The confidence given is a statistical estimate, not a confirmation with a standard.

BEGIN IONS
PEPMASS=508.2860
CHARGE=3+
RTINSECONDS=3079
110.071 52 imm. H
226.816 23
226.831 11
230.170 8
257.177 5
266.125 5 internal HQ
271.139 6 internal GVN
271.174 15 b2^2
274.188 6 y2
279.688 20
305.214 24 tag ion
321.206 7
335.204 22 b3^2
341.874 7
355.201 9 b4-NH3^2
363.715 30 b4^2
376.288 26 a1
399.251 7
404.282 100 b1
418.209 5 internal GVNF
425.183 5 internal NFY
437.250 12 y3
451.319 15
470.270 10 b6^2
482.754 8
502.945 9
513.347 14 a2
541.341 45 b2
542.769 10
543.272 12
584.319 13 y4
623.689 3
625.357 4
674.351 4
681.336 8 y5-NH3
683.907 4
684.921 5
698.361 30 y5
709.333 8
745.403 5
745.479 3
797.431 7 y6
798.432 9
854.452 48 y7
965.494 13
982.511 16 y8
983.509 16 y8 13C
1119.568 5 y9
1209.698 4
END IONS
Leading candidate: (tmtpro)-VHQGVNFYVR (99%)
Modified residues: a TMTpro tag on the N-terminus
Mass error: -1.0 ppm
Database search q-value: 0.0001
Organism: Bdellovibrio bacteriovorus
Observed mass: 1521.836 Da

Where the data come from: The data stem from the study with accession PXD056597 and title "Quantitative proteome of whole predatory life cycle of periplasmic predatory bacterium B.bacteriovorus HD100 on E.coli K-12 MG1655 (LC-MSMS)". Taxonomy: Bdellovibrio bacteriovorus HD100. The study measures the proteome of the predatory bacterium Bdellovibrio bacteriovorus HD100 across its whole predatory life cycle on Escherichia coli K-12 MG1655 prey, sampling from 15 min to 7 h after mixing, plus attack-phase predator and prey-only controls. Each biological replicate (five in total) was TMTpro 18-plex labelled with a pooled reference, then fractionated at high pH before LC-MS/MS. Sample conditions: strain: HD100 and K-12 MG1655; material: cell pellet; genotype: wild type; medium: Ca/HEPES buffer. The peptides result from digestion with trypsin. Which instrument? Orbitrap Fusion Lumos.